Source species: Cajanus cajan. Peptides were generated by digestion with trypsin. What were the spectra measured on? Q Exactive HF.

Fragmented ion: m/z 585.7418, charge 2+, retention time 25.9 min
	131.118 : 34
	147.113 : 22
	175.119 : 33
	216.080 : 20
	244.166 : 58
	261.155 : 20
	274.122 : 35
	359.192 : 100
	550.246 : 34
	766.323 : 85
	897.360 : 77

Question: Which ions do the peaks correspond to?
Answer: y1 +K = 147.11, y3 +GG = 261.16, y6 +SSD = 550.25, y8 +SE = 766.32, y9 +M = 897.36, b2 +IC(+57.02) = 274.12

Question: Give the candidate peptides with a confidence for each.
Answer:
1) IC(+57.02)MSESSDGGK - 0.99

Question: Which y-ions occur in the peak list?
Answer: y1, y3, y6, y8 and y9.